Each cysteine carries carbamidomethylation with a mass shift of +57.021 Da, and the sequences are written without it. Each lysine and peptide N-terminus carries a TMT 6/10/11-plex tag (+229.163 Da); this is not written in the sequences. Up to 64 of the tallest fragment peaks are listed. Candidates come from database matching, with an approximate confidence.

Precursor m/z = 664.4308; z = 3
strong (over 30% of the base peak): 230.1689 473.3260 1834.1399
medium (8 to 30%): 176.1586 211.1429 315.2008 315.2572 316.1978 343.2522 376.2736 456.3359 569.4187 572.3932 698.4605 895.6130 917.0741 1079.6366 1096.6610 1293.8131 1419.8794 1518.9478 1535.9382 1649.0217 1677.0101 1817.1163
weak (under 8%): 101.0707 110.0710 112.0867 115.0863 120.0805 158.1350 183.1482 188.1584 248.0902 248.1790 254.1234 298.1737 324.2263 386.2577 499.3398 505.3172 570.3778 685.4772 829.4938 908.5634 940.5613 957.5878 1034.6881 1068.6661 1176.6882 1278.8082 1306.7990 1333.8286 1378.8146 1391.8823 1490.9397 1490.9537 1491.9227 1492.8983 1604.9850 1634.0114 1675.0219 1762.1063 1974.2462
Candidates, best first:
#1 LLIEQNRPLLVPK, probability 99%
Intensity explained: 63%; Bond coverage: 10 of 12; Source protein: Fe2OG dioxygenase domain-containing protein (NEMVEDRAFT_v1g234891, A7S477); Residues: 397-409; Species: Nematostella vectensis; Measured neutral mass: 1990.271 Da
Labelled peaks: 376.2736 (y1); 473.3260 (y2); 572.3932 (y3); 685.4772 (y4); 895.6130 (y6); 1293.8131 (y9); 1535.9382 (y11); 1649.0217 (y12); 343.2522 (b1); 456.3359 (b2); 569.4187 (b3); 698.4605 (b4); 940.5613 (b6); 1096.6610 (b7); 1306.7990 (b9); 1419.8794 (b10); 1518.9478 (b11); 1034.6881 (y7-NH3); 1079.6366 (b7-NH3); 1176.6882 (b8-NH3); 315.2572 (a1); 1068.6661 (a7); 1278.8082 (a9); 1391.8823 (a10); 1490.9537 (a11); 183.1482 (int PL-CO); 211.1429 (int PL); 324.2263 (int PLL); 101.0707 (immonium Q); 112.0867 (immonium R-NH3); 230.1689 (tag ion)

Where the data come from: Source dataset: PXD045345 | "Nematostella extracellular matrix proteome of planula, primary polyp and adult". Sample from Nematostella vectensis. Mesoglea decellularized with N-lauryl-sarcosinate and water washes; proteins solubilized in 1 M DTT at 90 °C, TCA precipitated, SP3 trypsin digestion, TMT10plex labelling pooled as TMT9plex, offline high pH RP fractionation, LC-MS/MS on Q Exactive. Experimental condition: material: decellularized mesoglea (extracellular matrix). Digestion of the proteins employed trypsin. Measured on Q Exactive.